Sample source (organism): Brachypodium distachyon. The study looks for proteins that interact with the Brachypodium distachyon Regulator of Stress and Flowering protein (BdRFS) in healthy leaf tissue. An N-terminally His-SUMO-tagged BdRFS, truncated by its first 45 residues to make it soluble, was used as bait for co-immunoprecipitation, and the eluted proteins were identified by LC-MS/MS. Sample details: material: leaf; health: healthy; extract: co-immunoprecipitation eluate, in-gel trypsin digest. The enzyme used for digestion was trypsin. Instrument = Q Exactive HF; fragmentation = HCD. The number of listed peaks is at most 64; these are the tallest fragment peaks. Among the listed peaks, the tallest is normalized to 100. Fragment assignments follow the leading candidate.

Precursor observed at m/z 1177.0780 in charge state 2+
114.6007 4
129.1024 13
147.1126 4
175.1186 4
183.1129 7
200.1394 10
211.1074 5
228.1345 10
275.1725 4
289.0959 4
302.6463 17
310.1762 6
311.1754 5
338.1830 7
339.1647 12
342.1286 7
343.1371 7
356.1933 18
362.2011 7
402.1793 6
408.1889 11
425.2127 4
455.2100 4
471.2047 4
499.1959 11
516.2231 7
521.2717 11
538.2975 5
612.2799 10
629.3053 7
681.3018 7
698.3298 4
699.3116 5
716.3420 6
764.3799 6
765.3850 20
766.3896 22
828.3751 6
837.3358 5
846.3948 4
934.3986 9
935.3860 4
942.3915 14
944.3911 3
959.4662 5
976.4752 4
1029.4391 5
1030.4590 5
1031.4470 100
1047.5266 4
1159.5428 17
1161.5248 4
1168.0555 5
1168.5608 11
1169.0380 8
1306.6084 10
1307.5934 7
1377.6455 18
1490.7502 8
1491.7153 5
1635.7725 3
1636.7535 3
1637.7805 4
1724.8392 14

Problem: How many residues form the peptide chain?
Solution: 21 amino acid residues.

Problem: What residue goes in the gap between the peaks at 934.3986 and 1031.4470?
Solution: A difference of 97.0484 is observed; it matches proline (P), residue mass 97.0528.

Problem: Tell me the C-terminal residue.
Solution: A (alanine).

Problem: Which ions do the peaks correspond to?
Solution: y10 1031.4470, y13 1377.6455, b3 356.1933, y11 1159.5428, y16 1724.8392, b3-NH3 339.1647, p-NH3^2+ 1168.5608, b4-NH3 499.1959, b2 228.1345, y12 1306.6084, a2 200.1394, b5-NH3 612.2799, y9 934.3986, y14 1490.7502, b5 629.3053, b4 516.2231, y4 362.2011, b3-H2O 338.1830, int(QC[+57.0215]I) 402.1793, b6 716.3420, p-H2O^2+ 1168.0555, b8-NH3 959.4662, b2-NH3 211.1074, b6-NH3 699.3116, y8 837.3358, y3 275.1725, b7-NH3 846.3948, b8 976.4752, b6-H2O 698.3298, b9 1047.5266, y15 1637.7805, int(QC[+57.0215]) 289.0959

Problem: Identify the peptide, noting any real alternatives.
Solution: {"QVQC[+57.0215]ISFIAFKPPGC[+57.0215]EESGKA": "99%"}

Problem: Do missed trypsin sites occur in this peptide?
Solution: The sequence shows 1: after K20.

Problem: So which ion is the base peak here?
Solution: Identity of m/z 1031.4470: y10 - the last 10 residues (PPGCEESGKA), charge 1+.